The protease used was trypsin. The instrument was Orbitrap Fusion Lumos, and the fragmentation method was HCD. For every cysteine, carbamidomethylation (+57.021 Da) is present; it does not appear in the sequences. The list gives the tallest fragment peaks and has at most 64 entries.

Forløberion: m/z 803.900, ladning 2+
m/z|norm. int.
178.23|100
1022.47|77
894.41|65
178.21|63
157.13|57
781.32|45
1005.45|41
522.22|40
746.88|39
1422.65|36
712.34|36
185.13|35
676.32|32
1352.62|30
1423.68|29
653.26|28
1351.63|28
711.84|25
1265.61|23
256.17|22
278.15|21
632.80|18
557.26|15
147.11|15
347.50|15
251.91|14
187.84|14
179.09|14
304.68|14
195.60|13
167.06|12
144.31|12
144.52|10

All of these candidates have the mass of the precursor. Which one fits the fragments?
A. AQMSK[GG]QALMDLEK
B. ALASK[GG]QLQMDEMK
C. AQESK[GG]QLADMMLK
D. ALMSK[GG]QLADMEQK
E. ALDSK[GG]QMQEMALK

Best fit: B
In terms of matched b and y ions, the counts are 1 for A, 14 for B, 1 for C, 4 for D and 4 for E.

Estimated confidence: secure, 99%
Assignments:
* 147.11 = y1
* 157.13 = a2
* 185.13 = b2
* 256.17 = b3
* 278.15 = y2
* 522.22 = y4
* 632.80 = y9 2+
* 653.26 = y5
* 676.32 = y10 2+
* 711.84 = y11 2+
* 712.34 = y11 2+ iso1
* 781.32 = y6
* 894.41 = y7
* 1005.45 = y8-NH3
* 1022.47 = y8
* 1351.63 = y10
* 1422.65 = y11